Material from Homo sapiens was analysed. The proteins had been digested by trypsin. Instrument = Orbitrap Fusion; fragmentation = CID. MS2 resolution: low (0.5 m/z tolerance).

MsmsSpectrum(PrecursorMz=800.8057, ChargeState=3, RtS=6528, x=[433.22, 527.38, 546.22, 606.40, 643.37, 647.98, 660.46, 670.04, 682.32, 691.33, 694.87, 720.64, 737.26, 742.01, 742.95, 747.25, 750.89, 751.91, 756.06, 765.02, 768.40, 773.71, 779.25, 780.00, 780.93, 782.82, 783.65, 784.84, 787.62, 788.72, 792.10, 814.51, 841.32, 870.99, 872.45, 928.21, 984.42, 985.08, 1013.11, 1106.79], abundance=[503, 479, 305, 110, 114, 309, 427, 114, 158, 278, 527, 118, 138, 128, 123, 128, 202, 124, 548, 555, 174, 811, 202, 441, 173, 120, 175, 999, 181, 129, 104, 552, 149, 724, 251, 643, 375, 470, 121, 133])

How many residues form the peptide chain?
Residue count: 18.

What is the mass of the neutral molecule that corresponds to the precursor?
It comes to 2399.395 Da, via (m/z − 1.00728) × 3.

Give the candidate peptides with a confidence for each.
{"(+229.16)-VRGEVAPDAK(+42.01)SFVLNLGK(+229.16)": "99%"}

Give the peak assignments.
433.22 = y2 | 546.22 = y3 | 660.46 = y4 | 773.71 = y5 | 872.45 = y6 | 1106.79 = y8 | 841.32 = b6 | 527.38 = b8^2 | 647.98 = b10^2 | 691.33 = b11^2 | 765.02 = b12^2 | 814.51 = b13^2 | 870.99 = b14^2 | 928.21 = b15^2 | 984.42 = b16^2 | 1013.11 = b17^2 | 682.32 = b11-H2O^2 | 756.06 = b12-H2O^2 | 643.37 = y4-NH3 or a4

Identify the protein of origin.
Galectin-1 (LGALS1, P09382), residues 20 to 37.

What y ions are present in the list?
y2, y3, y4, y5, y6 and y8.